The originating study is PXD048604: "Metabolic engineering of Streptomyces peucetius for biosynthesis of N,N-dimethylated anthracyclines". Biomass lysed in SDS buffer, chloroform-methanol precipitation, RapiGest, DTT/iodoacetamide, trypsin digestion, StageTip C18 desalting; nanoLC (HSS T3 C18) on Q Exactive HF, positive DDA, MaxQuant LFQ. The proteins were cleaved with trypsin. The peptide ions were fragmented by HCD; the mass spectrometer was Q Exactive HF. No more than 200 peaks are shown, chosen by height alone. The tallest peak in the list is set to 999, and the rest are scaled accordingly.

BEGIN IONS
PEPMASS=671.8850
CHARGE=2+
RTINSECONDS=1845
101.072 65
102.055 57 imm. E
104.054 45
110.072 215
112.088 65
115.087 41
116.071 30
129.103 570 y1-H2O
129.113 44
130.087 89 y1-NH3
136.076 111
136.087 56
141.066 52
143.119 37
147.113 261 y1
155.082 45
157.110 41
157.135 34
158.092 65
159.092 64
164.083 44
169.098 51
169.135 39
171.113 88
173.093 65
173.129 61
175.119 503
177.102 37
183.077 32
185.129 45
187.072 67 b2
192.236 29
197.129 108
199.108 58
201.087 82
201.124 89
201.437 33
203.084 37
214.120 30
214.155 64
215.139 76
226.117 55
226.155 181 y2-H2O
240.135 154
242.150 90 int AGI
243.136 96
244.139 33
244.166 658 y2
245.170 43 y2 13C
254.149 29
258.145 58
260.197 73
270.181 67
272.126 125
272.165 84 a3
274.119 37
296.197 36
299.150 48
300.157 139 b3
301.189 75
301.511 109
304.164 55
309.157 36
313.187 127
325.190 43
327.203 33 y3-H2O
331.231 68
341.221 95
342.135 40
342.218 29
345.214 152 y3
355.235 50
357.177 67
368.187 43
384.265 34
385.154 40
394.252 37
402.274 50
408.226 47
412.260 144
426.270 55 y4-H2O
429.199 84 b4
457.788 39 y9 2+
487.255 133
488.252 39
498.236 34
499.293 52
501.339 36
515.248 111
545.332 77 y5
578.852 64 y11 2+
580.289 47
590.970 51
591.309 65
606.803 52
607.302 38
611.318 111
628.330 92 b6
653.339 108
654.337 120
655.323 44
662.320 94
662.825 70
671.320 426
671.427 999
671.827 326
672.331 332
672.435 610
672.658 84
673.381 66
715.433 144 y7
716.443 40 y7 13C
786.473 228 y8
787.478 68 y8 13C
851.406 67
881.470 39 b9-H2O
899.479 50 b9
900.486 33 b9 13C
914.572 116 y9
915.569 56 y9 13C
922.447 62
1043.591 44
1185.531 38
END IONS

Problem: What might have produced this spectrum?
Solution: ADLEKAGITVTPK
Probability: 99%

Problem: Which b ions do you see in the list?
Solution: b2, b3, b4, b6 and b9.

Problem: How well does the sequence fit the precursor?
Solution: +3.8 ppm, based on a calculated m/z of 671.8825.

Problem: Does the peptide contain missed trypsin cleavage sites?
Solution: n = 1; after K5.

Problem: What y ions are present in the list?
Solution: y1, y2, y3, y5, y7, y8, y9 and y11.